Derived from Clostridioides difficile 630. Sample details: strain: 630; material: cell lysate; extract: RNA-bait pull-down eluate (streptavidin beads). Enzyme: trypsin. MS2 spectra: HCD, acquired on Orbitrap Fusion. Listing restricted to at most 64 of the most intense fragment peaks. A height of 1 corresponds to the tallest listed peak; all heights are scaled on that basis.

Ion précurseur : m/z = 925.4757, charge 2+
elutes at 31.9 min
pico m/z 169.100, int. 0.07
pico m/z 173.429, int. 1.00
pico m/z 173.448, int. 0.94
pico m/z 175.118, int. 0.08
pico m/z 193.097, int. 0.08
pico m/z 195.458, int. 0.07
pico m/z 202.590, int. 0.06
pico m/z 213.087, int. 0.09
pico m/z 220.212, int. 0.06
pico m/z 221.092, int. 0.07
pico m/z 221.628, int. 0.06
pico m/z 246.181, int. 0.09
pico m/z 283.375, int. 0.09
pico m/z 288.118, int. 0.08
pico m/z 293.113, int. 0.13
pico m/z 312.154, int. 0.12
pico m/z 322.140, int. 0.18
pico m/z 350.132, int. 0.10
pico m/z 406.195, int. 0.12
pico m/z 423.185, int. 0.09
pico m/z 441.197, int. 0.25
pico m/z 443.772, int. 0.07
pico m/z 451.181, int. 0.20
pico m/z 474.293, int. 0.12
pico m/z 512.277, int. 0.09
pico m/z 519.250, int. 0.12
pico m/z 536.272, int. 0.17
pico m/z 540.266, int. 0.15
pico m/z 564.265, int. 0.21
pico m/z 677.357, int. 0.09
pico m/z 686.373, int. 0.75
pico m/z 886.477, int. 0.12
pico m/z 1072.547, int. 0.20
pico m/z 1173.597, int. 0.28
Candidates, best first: {"TGYELITGESIPDVEVK": 0.99}
Theoretical neutral mass: 1848.9357 Da
Precursor error: +0.6 ppm
Intensity explained: 52%
Bonds covered: 9 of 16
Measured neutral mass: 1848.937 Da
Order not fixed by the main ion series: T1-Y3, G8-E9, S10-I11, P12-D13, V14-E15, V16-K17
What each peak is: 246.181: y2, 288.118: int TGE, 312.154: int PDV, 322.140: b3, 350.132: int GYE, 406.195: int YEL, 423.185: a4, 441.197: int PDVE, 451.181: b4, 474.293: y4, 536.272: a5, 540.266: int PDVEV, 564.265: b5, 677.357: b6, 686.373: y6, 886.477: y8, 1072.547: y10, 1173.597: y11